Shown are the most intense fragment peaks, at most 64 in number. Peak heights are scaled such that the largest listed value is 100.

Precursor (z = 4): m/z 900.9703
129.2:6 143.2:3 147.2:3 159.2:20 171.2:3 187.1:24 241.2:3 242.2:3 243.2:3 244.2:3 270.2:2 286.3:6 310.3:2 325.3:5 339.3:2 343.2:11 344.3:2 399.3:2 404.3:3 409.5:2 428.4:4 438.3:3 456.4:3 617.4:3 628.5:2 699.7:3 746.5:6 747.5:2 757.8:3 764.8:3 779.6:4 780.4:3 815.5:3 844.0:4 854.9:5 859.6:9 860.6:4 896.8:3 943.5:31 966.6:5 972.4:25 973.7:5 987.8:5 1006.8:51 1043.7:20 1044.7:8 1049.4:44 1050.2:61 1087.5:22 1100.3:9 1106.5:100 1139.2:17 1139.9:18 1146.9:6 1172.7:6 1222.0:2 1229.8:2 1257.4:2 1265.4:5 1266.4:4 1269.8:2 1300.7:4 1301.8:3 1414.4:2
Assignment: SVVGIECSPAESPERELFLKEQEAIIENVGSLK (secure, 99%)
Mods: none; Molecular formula: C157H258N40O54S; Calculated monoisotopic mass: 3599.8393 Da; Precursor mass error: +3.6 ppm; Bond coverage: 16 of 32; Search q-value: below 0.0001; Source protein: Microtubule-actin cross-linking factor 1, isoforms 1/2/3/4 (Macf1, Q9QXZ0); Residues: 2070-2102; Organism: Mus musculus; Measured neutral mass: 3599.852 Da; Order not fixed by the main ion series: S1-V2, E6-A10, P13-L19, K20-E21, A24-I25, N28-V29, G30-L32
Annotated peaks: 147.2 y1, 404.3 y4, 617.4 y6, 746.5 y7, 859.6 y8, 1043.7 y10, 1172.7 y11, 1300.7 y12, 779.6 y14^2+, 1222.0 y21^2+, 1265.4 y22^2+, 1049.4 y28^3+, 1139.2 y31^3+, 187.1 b2, 286.3 b3, 343.2 b4, 456.4 b5, 943.5 b10, 129.2 y1-H2O, 242.2 y2-H2O, 325.3 b4-H2O, 438.3 b5-H2O, 159.2 a2, 428.4 a5, 747.5 y7 isotope, 860.6 y8 isotope, 1044.7 y10 isotope, 1301.8 y12 isotope

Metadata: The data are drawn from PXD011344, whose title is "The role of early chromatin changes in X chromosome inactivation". The specimen is from Mus musculus. Conditions of this sample: strain: TX1072 female embryonic stem cell line or derived clone; material: embryonic stem cell nuclear extract; extract: anti-FLAG immunoprecipitation, on-bead digest. Peptides were produced with trypsin as the protease. The peptide ions were fragmented by HCD; the mass spectrometer was Orbitrap Fusion. MS2 resolution: low (0.5 m/z tolerance).